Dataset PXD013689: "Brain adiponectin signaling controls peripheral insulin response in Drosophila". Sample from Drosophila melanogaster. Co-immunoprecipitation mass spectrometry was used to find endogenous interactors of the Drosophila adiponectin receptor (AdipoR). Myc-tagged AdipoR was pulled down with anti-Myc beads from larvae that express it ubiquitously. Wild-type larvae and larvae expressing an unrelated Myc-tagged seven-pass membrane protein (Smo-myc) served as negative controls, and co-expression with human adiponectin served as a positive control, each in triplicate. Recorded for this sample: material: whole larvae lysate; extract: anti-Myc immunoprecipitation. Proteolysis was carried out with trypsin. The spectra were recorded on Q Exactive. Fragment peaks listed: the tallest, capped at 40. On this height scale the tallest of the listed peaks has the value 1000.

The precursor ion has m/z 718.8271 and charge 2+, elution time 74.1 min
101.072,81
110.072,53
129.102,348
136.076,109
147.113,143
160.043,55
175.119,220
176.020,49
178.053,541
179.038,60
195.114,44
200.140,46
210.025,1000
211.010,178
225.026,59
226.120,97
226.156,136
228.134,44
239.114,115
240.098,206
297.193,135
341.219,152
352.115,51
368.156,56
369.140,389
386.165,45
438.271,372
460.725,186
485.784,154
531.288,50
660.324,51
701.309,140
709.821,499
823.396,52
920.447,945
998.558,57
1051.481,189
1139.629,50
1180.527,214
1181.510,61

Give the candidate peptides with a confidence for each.
QQEMPYEQVER [very strong]

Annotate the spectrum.
y1 +R at 175.12; y4 +QVE at 531.29; y5 +E at 660.32; y6 +Y at 823.40; y7 +P at 920.45; y7^2+ at 460.73; y8 +M at 1051.48; y9 +E at 1180.53; b3 +QQE at 386.17; b2-18 at 239.11; b2-17 at 240.10; b3-18 at 368.16; b3-17 at 369.14; a1 at 101.07; parent-18^2+ at 709.82; int(QV-28) at 200.14; int(QV) at 228.13; immonium Y at 136.08

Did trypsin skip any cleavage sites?
No site was missed.

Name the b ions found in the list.
b3.

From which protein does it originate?
Tiggrin (Tig, Q9VMD9), residues 1382 to 1392.